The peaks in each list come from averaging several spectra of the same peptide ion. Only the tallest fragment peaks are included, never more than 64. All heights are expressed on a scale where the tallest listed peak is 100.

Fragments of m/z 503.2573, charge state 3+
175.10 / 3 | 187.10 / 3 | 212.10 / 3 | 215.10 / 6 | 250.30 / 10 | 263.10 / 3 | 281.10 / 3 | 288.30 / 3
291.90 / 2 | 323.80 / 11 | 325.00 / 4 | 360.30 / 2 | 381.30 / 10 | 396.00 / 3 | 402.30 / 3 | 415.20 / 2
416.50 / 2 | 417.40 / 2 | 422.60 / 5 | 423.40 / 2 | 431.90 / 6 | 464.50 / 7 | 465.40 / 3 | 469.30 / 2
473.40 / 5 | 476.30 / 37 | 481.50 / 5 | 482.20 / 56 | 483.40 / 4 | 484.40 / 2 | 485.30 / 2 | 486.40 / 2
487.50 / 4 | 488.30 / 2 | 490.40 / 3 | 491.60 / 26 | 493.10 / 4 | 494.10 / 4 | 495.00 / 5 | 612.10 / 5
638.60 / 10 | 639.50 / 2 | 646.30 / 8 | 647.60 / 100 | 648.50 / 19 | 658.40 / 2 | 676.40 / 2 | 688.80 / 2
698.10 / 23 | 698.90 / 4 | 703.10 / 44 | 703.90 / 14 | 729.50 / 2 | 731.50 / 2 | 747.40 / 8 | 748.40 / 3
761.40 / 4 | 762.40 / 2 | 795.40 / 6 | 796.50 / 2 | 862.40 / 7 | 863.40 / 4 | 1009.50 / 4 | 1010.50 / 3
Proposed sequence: LTAKDFADM[+15.9949]PNLR
Confidence: very strong, 99%
Chemical formula: C65H106N18O21S; Calculated monoisotopic mass: 1506.7501 Da; Matched intensity: 54%; Order not fixed by the main ion series: A3-D5
What each peak is: 175.10 (y_1+); 187.10 (a_2+); 215.10 (b_2+); 250.30 (y_4++); 288.30 (y_2+); 323.80 (y_5++); 381.30 (y_6++); 402.30 (y_3+); 482.20 (y_4-NH3+); 483.40 (y_4-NH3+ iso1); 490.40 (y_8++); 638.60 (y_11-H2O++ or y_11-NH3++); 646.30 (y_5+); 647.60 (y_11++); 676.40 (b_6+); 698.10 (y_12++); 747.40 (b_7+); 748.40 (b_7+ iso1); 761.40 (y_6+); 762.40 (y_6+ iso1); 862.40 (b_8+); 863.40 (b_8+ iso1); 1009.50 (b_9+); 1010.50 (b_9+ iso1)

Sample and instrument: Organism: Rattus norvegicus. Tandem mass spectra were obtained by CID. Expect fragment mass errors of up to 0.5 m/z.